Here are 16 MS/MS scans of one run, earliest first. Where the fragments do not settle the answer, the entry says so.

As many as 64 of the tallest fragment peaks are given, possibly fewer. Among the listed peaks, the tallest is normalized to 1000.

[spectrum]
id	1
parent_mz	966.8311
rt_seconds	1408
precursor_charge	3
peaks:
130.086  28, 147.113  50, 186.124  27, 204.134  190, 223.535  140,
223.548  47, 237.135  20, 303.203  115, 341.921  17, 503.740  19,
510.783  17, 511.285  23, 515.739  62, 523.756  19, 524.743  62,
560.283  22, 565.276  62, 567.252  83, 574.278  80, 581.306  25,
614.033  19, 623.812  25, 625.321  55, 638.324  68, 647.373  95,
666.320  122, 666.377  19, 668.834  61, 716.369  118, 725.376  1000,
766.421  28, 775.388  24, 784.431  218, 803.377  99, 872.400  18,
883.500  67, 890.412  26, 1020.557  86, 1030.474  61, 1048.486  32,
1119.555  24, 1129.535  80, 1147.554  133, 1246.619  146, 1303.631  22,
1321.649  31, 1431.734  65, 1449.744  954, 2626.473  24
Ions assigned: nothing assigned
First choice: no reliable match

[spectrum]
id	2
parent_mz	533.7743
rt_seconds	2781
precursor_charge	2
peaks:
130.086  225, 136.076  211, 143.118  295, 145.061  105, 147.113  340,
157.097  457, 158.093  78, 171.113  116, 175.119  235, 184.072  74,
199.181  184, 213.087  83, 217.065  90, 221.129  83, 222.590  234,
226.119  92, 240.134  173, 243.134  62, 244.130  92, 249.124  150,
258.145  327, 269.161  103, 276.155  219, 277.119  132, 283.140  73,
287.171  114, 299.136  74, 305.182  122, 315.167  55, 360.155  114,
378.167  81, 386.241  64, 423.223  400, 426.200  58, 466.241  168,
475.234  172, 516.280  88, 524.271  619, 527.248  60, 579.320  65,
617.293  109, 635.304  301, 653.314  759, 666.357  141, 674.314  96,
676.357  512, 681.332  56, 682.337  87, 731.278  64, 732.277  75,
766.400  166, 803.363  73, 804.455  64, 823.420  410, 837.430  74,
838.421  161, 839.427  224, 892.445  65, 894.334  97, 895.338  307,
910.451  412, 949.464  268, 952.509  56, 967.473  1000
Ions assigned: 147.113 (y_1+), 276.155 (y_2+), 423.223 (y_3+), 524.271 (y_4+), 653.314 (y_5+), 766.400 (y_6+), 823.420 (y_7+), 910.451 (y_8+), 967.473 (y_9+), 157.097 (b_2+), 244.130 (b_3+), 130.086 (y_1-NH3+), 258.145 (y_2-H2O+), 635.304 (y_5-H2O+), 892.445 (y_8-H2O+), 949.464 (y_9-H2O+), 475.234 (y_9-H2O++), 226.119 (b_3-H2O+), 283.140 (b_4-H2O+), 143.118 (int. GI-CO), 145.061 (int. GS), 171.113 (int. GI), 221.129 (int. TF-CO), 243.134 (int. IE), 249.124 (int. TF), 277.119 (int. FE), 315.167 (int. GSGI), 360.155 (int. ETF-H2O), 378.167 (int. ETF)
First choice: VGSGIETFEK (prob. 99%)
Modified residues: none; Chemical formula: C47H75N11O17; Calculated monoisotopic mass: 1065.5342 Da; Matched intensity: 63%; Protein: UPF0548 protein At2g17695 family (KK1_001232, A0A151SJR5)

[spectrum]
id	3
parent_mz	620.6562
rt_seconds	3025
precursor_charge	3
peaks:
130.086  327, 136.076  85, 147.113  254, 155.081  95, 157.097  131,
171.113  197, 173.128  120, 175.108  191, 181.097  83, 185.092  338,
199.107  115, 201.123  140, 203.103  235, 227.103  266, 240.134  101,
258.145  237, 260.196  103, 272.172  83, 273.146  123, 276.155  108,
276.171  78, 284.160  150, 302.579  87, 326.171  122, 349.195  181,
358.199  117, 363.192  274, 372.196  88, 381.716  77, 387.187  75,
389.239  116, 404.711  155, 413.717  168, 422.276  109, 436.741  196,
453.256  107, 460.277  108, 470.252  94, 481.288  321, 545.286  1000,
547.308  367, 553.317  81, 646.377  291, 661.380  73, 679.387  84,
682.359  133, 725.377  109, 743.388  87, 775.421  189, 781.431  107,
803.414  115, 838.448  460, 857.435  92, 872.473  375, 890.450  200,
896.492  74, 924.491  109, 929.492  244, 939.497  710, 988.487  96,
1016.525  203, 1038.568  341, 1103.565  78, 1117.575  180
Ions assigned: 147.113 (y_1+), 276.155 (y_2+), 389.239 (y_3+), 460.277 (y_4+), 547.308 (y_5+), 646.377 (y_6+), 775.421 (y_7+), 872.473 (y_8+), 436.741 (y_8++), 929.492 (y_9+), 1016.525 (y_10+), 1117.575 (y_11+), 545.286 (b_4+), 273.146 (b_4++), 743.388 (b_6+), 372.196 (b_6++), 988.487 (b_9+), 857.435 (b_16++), 130.086 (y_1-NH3+), 258.145 (y_2-H2O+), 481.288 (b_4-CH4SO+), 679.387 (b_6-CH4SO+), 725.377 (b_6-H2O+), 363.192 (b_6-H2O++), 413.717 (b_7-H2O++), 924.491 (b_9-CH4SO+), 155.081 (int. GP), 171.113 (int. PT-CO), 175.108 (int. TT-CO), 181.097 (int. PT-H2O), 185.092 (int. TT-H2O), 199.107 (int. PT), 203.103 (int. TT), 227.103 (int. PE), 326.171 (int. PEV), 387.187 (int. PTTS)
First choice: M(+15.99)R(+14.02)INPTTSGPEVSALEK (prob. 85%) / anything else (prob. 15%)
Modified residues: oxidation on M1 and methylation on R2; Chemical formula: C78H134N22O28S; Calculated monoisotopic mass: 1858.9459 Da; Matched intensity: 64%

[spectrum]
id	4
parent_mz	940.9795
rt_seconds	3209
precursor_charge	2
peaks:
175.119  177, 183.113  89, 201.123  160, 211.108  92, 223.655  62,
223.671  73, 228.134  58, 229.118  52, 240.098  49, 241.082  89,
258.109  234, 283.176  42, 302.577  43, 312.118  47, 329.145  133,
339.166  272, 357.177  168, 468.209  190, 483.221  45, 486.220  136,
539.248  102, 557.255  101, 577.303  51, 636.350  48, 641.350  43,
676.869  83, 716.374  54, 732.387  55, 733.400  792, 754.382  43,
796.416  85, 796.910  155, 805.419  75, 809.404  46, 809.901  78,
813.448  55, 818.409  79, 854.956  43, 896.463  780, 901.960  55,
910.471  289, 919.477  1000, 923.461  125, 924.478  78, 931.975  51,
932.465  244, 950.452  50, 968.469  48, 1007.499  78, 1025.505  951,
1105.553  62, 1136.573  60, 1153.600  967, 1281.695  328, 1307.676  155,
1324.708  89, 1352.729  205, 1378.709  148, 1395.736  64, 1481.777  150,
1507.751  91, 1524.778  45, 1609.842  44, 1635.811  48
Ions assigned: 175.119 (y_1+), 636.350 (y_5+), 733.400 (y_6+), 896.463 (y_7+), 1025.505 (y_8+), 1153.600 (y_9+), 577.303 (y_9++), 1324.708 (y_10+), 1395.736 (y_11+), 1524.778 (y_12+), 229.118 (b_2+), 357.177 (b_3+), 486.220 (b_4+), 557.255 (b_5+), 716.374 (y_6-NH3+), 1007.499 (y_8-H2O+), 1136.573 (y_9-NH3+), 1307.676 (y_10-NH3+), 1378.709 (y_11-NH3+), 1507.751 (y_12-NH3+), 754.382 (y_12-NH3++), 1635.811 (y_13-NH3+), 818.409 (y_13-NH3++), 211.108 (b_2-H2O+), 339.166 (b_3-H2O+), 468.209 (b_4-H2O+), 539.248 (b_5-H2O+), 968.469 (b_8-NH3+), 201.123 (a_2+), 931.975 (p-H2O++), 932.465 (p-NH3++), 228.134 (int. VQ), 240.098 (int. QE-H2O), 258.109 (int. QE), 329.145 (int. QEA)
First choice: EVQEAK(+43.01)KEYPNSFIR (prob. 90%)
Modified residues: carbamylation on K6; Chemical formula: C83H129N23O27; Calculated monoisotopic mass: 1879.9428 Da; Matched intensity: 65%; Protein: Ribulose bisphosphate carboxylase small subunit, chloroplastic (RBCS, A0A151T097)

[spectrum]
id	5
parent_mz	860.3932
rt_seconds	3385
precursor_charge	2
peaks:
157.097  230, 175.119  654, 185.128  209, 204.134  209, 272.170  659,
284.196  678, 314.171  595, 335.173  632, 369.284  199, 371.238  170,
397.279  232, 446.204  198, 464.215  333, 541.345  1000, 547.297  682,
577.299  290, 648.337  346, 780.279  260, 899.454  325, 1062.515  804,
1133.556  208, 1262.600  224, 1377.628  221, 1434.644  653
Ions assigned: 175.119 (y_1+), 272.170 (y_2+), 371.238 (y_3+), 541.345 (y_5+), 899.454 (y_8+), 1062.515 (y_9+), 1133.556 (y_10+), 1262.600 (y_11+), 1377.628 (y_12+), 1434.644 (y_13+), 157.097 (a_2+)
First choice: SPTGDEAYNEN(+0.98)GLVPR (prob. 95%)
Modified residues: deamidation on N11; Chemical formula: C72H110N20O29; Calculated monoisotopic mass: 1718.7748 Da; Matched intensity: 51%; Protein: Delta-aminolevulinic acid dehydratase (KK1_003184, A0A151SQ66)

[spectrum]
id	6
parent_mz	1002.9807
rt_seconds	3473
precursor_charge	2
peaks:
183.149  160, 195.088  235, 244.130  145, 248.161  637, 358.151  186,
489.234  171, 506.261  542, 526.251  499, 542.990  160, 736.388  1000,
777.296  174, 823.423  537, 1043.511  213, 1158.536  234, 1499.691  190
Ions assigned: 248.161 (y_2+), 526.251 (y_4+), 736.388 (y_6+), 823.423 (y_7+), 1043.511 (y_9+), 1158.536 (y_10+), 1499.691 (y_14+), 506.261 (b_4+), 489.234 (b_4-NH3+), 244.130 (int. DK)
First choice: VDKYGANVDGYSPIYDTK (prob. 90%)
Modified residues: none; Chemical formula: C90H133N21O31; Calculated monoisotopic mass: 2003.9476 Da; Matched intensity: 82%; Protein: Photosystem II 10 kDa polypeptide, chloroplastic (KK1_014449, A0A151SW65)

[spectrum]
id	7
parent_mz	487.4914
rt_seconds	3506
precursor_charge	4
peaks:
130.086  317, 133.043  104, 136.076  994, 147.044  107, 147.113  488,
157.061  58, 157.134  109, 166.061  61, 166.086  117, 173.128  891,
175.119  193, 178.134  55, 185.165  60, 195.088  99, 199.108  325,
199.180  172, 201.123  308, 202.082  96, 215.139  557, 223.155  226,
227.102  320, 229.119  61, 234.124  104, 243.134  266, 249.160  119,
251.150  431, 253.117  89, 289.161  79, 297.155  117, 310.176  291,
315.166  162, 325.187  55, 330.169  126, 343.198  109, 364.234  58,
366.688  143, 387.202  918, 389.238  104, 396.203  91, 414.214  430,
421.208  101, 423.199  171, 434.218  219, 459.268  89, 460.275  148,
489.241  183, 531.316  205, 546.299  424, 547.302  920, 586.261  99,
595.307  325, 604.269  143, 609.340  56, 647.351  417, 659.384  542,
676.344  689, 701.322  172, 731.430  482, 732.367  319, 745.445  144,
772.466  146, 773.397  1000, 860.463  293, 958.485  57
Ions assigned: 147.113 (y_1+), 310.176 (y_2+), 595.307 (y_5+), 732.367 (y_6+), 366.688 (y_6++), 414.214 (b_3+), 130.086 (y_1-NH3+), 421.208 (y_3-H2O+), 396.203 (b_3-H2O+), 249.160 (a_2+), 364.234 (int. LHI), 423.199 (int. HGVE), 133.043 (imm(C(cam))), 136.076 (imm(Y))
First choice: YLHIC(+57.02)ANETIHGVEYK (prob. 90%)
Modified residues: carbamidomethylation on C5; Chemical formula: C87H131N23O26S; Calculated monoisotopic mass: 1945.9356 Da; Matched intensity: 24%; Protein: phosphoserine transaminase (KK1_021611, A0A151TLR1)

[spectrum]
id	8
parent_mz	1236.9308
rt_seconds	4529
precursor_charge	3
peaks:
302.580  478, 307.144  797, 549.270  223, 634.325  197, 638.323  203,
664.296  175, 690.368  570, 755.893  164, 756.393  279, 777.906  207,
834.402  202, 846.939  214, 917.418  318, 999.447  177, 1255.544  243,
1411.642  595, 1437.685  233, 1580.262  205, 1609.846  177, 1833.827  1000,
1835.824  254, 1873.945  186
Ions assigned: 307.144 (y_2+), 549.270 (y_4+), 664.296 (y_5+), 834.402 (y_7+), 1255.544 (y_10+), 1411.642 (y_12+), 1833.827 (y_16+), 917.418 (y_16++), 638.323 (b_6+), 690.368 (b_13++), 755.893 (b_14++), 1609.846 (b_15+), 1873.945 (b_17+), 846.939 (b_16-H2O++), 756.393 (b_14++ 13C)
First choice: KAAETHKDNLSALMVTYPSTHGVYEEGIDEIC(+57.02)K with an M+2 precursor (prob. 90%)
Modified residues: carbamidomethylation on C32; Chemical formula: C160H252N42O55S2; Calculated monoisotopic mass: 3705.7655 Da; Matched intensity: 75%

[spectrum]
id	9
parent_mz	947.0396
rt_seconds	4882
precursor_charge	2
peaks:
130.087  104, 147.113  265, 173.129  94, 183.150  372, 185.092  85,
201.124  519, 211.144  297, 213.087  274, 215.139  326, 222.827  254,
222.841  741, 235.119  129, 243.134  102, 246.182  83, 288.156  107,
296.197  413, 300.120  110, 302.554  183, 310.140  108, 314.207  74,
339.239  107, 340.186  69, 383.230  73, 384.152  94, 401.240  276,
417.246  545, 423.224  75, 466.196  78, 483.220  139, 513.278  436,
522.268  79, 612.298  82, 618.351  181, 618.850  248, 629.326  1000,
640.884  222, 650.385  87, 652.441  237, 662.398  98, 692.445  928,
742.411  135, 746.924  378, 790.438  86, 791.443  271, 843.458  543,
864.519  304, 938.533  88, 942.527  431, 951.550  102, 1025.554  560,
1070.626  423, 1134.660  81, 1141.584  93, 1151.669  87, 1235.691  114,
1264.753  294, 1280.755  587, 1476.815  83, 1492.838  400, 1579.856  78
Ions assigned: nothing assigned
First choice: no reliable match

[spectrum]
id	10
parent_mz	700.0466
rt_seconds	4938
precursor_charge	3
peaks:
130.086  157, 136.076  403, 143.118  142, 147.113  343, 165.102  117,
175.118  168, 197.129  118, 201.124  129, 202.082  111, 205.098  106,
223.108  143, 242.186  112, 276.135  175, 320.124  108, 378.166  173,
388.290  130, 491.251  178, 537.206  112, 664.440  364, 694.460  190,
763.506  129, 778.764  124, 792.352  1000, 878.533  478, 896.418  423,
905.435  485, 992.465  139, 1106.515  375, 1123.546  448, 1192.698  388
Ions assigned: 147.113 (y_1+), 388.290 (y_3+), 664.440 (y_5+), 763.506 (y_6+), 878.533 (y_7+), 1192.698 (y_10+), 792.352 (b_8+), 905.435 (b_9+), 992.465 (b_10+), 1106.515 (b_11+), 130.086 (y_1-NH3+), 201.124 (int. IS), 202.082 (int. SN), 242.186 (int. LK), 320.124 (int. GDF), 378.166 (int. DVY), 491.251 (int. LDVY), 136.076 (imm(Y))
First choice: KGDFAESGISNLDVYLLKK with an M+1 precursor (prob. 99%)
Modified residues: none; Chemical formula: C95H153N23O30; Calculated monoisotopic mass: 2096.1154 Da; Matched intensity: 70%; Protein: Cyclin delta-3 (KK1_013136, A0A151TID8)

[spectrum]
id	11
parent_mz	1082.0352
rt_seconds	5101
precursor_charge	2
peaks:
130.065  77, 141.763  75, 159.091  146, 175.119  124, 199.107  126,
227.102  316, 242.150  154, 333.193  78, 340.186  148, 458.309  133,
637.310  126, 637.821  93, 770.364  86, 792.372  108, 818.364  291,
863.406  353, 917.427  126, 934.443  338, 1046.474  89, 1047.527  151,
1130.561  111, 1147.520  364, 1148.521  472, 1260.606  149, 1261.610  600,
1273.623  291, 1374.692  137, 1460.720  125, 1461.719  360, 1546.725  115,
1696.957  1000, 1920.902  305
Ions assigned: 175.119 (y_1+), 818.364 (y_7+), 917.427 (y_8+), 1046.474 (y_9+), 1147.520 (y_10+), 1260.606 (y_11+), 1460.720 (y_13+), 242.150 (b_2+), 770.364 (b_8-H2O+), 1148.521 (y_10+ 13C), 1261.610 (y_11+ 13C), 1461.719 (y_13+ 13C)
First choice: IQGSSDLSILTEVGEEQAER with an M+2 precursor (prob. 90%)
Modified residues: none; Chemical formula: C89H149N25O37; Calculated monoisotopic mass: 2160.0546 Da; Matched intensity: 41%; Protein: Phosphoglycerate mutase gpmB (KK1_017482, A0A151T785)

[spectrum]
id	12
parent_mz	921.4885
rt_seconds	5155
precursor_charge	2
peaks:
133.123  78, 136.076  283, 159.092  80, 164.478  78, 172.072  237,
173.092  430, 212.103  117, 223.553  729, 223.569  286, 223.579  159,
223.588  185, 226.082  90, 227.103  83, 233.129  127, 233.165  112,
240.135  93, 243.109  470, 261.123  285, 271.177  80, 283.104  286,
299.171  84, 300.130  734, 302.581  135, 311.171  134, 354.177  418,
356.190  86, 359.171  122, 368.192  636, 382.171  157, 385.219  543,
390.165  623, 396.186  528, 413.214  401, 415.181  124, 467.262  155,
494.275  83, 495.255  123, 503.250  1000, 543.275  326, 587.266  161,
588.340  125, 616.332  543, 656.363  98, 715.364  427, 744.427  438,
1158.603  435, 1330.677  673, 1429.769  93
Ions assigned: 173.092 (y_2+), 587.266 (y_6+), 715.364 (y_7+), 1330.677 (y_12+), 1429.769 (y_13+), 172.072 (b_2+), 243.109 (b_3+), 300.130 (b_4+), 413.214 (b_5+), 226.082 (b_3-NH3+), 283.104 (b_4-NH3+), 396.186 (b_5-NH3+), 494.275 (b_6-H2O+), 495.255 (b_6-NH3+), 385.219 (a_5+), 299.171 (int. GAGI), 390.165 (int. PYE), 415.181 (int. PTSE), 503.250 (int. PYEL), 616.332 (int. PYELL), 744.427 (int. PYELLK), 136.076 (imm(Y))
First choice: NGAGIVPYELLKPTSEPG (prob. 90%)
Modified residues: none; Chemical formula: C83H132N20O27; Calculated monoisotopic mass: 1840.9571 Da; Matched intensity: 61%; Protein: Lipoxygenase (KK1_021865, A0A151TMH0)

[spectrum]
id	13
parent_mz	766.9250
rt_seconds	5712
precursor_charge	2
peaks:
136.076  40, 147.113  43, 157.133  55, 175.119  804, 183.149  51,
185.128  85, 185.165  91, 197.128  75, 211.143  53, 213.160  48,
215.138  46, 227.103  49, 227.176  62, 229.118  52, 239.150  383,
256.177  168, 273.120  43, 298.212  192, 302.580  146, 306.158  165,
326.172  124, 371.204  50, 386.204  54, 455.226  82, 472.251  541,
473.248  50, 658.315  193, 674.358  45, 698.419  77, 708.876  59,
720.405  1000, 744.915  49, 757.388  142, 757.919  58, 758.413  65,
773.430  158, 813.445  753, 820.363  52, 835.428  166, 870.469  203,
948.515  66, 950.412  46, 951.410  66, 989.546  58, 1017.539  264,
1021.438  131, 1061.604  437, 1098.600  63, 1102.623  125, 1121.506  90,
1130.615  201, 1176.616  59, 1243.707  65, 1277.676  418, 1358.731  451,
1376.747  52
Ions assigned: nothing assigned
First choice: no peptide assigned

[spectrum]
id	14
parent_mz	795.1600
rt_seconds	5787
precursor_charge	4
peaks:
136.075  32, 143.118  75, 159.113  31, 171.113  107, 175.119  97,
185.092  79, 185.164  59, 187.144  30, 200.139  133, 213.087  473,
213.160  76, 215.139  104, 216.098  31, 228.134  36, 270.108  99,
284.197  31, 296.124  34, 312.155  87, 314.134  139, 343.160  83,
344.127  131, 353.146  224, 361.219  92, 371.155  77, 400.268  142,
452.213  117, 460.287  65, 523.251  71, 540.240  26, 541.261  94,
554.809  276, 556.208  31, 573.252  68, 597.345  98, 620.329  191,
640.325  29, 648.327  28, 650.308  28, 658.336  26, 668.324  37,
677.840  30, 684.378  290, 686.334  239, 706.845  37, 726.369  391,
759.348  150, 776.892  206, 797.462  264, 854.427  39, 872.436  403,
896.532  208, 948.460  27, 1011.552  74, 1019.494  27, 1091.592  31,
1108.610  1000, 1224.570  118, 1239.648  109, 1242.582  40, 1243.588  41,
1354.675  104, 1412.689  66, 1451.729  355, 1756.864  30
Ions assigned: 175.119 (y_1+), 361.219 (y_3+), 460.287 (y_4+), 597.345 (y_5+), 684.378 (y_6+), 797.462 (y_7+), 896.532 (y_8+), 1011.552 (y_9+), 1108.610 (y_10+), 554.809 (y_10++), 1239.648 (y_11+), 620.329 (y_11++), 1354.675 (y_12+), 677.840 (y_12++), 1451.729 (y_13+), 726.369 (y_13++), 776.892 (y_14++), 759.348 (b_7+), 872.436 (b_8+), 1242.582 (b_12+), 1412.689 (b_14+), 706.845 (b_14++), 1091.592 (y_10-NH3+), 854.427 (b_8-H2O+), 1224.570 (b_12-H2O+), 159.113 (a_2+), 143.118 (int. VA-CO), 171.113 (int. VA), 185.092 (int. PD-CO), 185.164 (int. VL-CO), 187.144 (int. LT-CO), 213.087 (int. PD), 213.160 (int. VL), 215.139 (int. LT), 270.108 (int. PDG), 284.197 (int. AVL), 296.124 (int. TPD-H2O), 312.155 (int. PDV), 314.134 (int. TPD), 344.127 (int. PDM), 371.155 (int. PDGT), 541.261 (int. PDGTVA), 556.208 (int. PDMPD), 1243.588 (b_12+ 13C)
First choice: SVKGEEEIPDGTVAVLTPDMPDVLSHVSVR with an M+1 precursor (prob. 99%)
Modified residues: none; Chemical formula: C137H226N36O48S; Calculated monoisotopic mass: 3175.6071 Da; Matched intensity: 82%; Protein: Uncharacterized protein (KK1_033808, A0A151RQ57)

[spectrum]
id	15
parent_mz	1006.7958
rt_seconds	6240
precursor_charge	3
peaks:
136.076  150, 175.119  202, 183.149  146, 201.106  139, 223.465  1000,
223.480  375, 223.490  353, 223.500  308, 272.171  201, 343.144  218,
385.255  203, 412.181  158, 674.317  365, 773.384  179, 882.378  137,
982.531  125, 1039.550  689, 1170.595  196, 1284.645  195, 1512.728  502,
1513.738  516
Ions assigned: 175.119 (y_1+), 272.171 (y_2+), 385.255 (y_3+), 982.531 (y_8+), 1039.550 (y_9+), 1170.595 (y_10+), 1284.645 (y_11+), 1512.728 (y_13+), 674.317 (b_6+), 773.384 (b_7+), 343.144 (int. PMN), 412.181 (int. PNAE), 136.076 (imm(Y)), 1513.738 (y_13+ 13C)
First choice: YPNAEVVWC(+57.02)QEEPMNMGGYTYILPR with an M+1 precursor (prob. 90%)
Modified residues: carbamidomethylation on C9; Chemical formula: C135H197N33O40S3; Calculated monoisotopic mass: 3016.3558 Da; Matched intensity: 61%; Protein: 2-oxoglutarate dehydrogenase, mitochondrial (KK1_027441, A0A151S7H9)

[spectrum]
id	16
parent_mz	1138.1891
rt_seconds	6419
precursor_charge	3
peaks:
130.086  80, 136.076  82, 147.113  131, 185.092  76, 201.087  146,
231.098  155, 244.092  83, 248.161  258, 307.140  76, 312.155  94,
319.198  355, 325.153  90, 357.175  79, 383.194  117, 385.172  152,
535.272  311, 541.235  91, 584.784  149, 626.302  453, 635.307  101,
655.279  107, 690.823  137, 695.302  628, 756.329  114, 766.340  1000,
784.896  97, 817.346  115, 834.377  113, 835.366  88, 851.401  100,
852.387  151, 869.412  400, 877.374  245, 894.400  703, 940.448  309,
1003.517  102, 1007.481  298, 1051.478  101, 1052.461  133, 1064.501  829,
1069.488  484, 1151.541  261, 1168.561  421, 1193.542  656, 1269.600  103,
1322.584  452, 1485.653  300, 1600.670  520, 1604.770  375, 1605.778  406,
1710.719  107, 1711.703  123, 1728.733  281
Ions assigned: 147.113 (y_1+), 248.161 (y_2+), 319.198 (y_3+), 535.272 (y_5+), 695.302 (y_6+), 766.340 (y_7+), 894.400 (y_8+), 1007.481 (y_9+), 1064.501 (y_10+), 1193.542 (y_11+), 1322.584 (y_12+), 1485.653 (y_13+), 1600.670 (y_14+), 1728.733 (y_15+), 655.279 (b_6+), 756.329 (b_7+), 869.412 (b_8+), 940.448 (b_9+), 1069.488 (b_10+), 1168.561 (b_11+), 1269.600 (b_12+), 130.086 (y_1-NH3+), 877.374 (y_8-NH3+), 1710.719 (y_15-H2O+), 1711.703 (y_15-NH3+), 851.401 (b_8-H2O+), 852.387 (b_8-NH3+), 1051.478 (b_10-H2O+), 1052.461 (b_10-NH3+), 1151.541 (b_11-NH3+), 185.092 (int. PS), 201.087 (int. AE), 231.098 (int. TE), 244.092 (int. QD), 357.175 (int. LQD), 541.235 (int. PSNNQ), 136.076 (imm(Y))
First choice: NPSNNQTIAEVTEATLQDYEEGLQAC(+57.02)SEATK with an M+1 precursor (prob. 99%)
Modified residues: carbamidomethylation on C26; Chemical formula: C140H223N39O58S; Calculated monoisotopic mass: 3410.5420 Da; Matched intensity: 80%; Protein: aldehyde dehydrogenase (NAD(+)) (KK1_034839, A0A151RMA7)

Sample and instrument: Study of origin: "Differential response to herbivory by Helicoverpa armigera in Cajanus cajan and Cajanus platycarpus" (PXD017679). Sample origin: Cajanus cajan. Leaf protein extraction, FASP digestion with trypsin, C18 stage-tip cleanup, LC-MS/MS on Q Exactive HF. The sample: material: leaf. Digestion of the proteins employed trypsin. Measured on Q Exactive HF.